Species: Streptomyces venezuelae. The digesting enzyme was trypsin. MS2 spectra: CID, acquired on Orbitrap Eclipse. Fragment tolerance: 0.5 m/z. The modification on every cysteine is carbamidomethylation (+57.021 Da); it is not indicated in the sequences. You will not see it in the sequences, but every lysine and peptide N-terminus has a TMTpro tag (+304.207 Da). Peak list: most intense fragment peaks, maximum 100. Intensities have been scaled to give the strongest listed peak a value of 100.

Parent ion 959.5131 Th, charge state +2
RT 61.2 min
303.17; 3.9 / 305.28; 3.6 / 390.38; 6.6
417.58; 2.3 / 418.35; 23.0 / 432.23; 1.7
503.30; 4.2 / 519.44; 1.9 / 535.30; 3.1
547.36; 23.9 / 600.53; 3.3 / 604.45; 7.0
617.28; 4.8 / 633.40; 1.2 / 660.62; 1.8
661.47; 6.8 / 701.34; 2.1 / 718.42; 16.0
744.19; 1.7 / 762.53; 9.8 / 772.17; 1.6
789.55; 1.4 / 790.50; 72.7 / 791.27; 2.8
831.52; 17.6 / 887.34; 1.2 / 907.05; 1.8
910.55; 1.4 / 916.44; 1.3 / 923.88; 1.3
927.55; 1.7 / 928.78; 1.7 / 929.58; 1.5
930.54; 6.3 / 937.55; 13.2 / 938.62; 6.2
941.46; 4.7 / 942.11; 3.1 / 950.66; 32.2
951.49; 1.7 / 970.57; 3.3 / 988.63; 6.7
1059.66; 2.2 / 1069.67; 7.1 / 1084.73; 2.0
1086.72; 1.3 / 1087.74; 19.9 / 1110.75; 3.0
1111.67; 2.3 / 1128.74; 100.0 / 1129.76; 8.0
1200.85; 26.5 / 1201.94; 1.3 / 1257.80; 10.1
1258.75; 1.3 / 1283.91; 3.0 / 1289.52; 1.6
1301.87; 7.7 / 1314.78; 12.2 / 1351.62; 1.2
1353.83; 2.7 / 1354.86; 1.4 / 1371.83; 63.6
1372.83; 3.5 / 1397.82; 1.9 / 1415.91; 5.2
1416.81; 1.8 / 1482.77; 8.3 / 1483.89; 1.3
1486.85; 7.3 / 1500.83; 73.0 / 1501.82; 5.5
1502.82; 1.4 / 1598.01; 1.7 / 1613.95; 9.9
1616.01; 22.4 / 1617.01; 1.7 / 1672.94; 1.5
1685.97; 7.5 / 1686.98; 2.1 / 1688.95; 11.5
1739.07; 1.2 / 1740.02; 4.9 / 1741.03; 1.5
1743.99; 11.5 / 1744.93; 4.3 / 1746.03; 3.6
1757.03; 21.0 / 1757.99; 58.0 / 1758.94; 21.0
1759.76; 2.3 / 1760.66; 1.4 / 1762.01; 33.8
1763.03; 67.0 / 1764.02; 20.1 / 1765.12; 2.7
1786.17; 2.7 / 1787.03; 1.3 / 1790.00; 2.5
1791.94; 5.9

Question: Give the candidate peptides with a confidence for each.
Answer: {"LEGGEPTVITNAEGAR": 0.99}

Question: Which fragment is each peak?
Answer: 303.17 y3; 503.30 y5; 617.28 y6; 718.42 y7; 831.52 y8; 930.54 y9; 1128.74 y11; 1257.80 y12; 1314.78 y13; 1371.83 y14; 1500.83 y15; 418.35 b1; 547.36 b2; 604.45 b3; 661.47 b4; 790.50 b5; 988.63 b7; 1087.74 b8; 1200.85 b9; 1301.87 b10; 1415.91 b11; 1486.85 b12; 1616.01 b13; 1672.94 b14; 1743.99 b15; 701.34 y7-NH3; 1110.75 y11-H2O; 1353.83 y14-H2O; 1482.77 y15-H2O; 970.57 b7-H2O; 1069.67 b8-H2O; 1283.91 b10-H2O; 390.38 a1; 762.53 a5; 1059.66 a8; 950.66 precursor-H2O(2+); 1129.76 y11 M+1; 1201.94 b9 M+1; 1258.75 y12 M+1; 1372.83 y14 M+1; 1416.81 b11 M+1; 1501.82 y15 M+1; 1617.01 b13 M+1; 1744.93 b15 M+1

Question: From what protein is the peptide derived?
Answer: Chaperone protein DnaK (dnaK, A0A5P2BXG5), residues 19 to 34.

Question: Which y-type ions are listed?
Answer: y3, y5, y6, y7, y8, y9, y11, y12, y13, y14 and y15.

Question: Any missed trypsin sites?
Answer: There are none.

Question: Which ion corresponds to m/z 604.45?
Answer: The signal at m/z 604.45 corresponds to b3, namely the first 3 residues (LEG), charge 1+.